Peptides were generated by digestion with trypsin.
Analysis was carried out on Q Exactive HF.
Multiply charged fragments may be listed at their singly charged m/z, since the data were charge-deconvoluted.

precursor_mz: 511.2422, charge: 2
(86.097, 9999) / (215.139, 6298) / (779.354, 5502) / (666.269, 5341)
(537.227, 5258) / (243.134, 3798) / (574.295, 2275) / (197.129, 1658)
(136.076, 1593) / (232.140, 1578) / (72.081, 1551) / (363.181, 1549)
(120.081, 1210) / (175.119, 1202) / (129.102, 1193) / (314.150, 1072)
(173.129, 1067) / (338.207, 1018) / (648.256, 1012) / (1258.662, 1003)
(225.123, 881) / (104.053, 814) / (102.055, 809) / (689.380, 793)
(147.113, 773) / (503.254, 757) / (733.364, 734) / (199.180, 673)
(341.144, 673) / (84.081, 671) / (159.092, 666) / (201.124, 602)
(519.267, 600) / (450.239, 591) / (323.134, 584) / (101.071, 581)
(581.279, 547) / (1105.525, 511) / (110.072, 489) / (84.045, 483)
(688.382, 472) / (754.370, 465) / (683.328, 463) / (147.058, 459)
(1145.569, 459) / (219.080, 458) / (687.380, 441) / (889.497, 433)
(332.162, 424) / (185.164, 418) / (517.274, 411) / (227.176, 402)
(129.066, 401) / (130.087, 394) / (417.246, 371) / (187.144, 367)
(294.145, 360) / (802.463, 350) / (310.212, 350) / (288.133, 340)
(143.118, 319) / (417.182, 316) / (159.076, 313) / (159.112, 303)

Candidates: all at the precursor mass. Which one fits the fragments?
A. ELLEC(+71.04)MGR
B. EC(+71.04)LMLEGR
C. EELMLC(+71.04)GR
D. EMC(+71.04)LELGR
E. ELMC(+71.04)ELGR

A fits best. Matches (b and y ions) = 7 for A, 3 for B, 3 for C, 2 for D and 4 for E.

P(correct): 90%
Annotation: immonium L/I (86.097), a(2)+ (215.139), y(6)+ (779.354), y(5)+ (666.269), y(4)+ (537.227), b(2)+ (243.134), y(2)+ (232.140), y(3)+ (363.181), y(1)+ (175.119), b(3)-H2O+ (338.207), y(5)-H2O+ (648.256), b(2)-H2O+ (225.123), immonium M (104.053), a(1)+ (102.055), int LL-CO (199.180), immonium E-H2O (84.045), int LL (227.176), int LEC(+71.04) (417.182)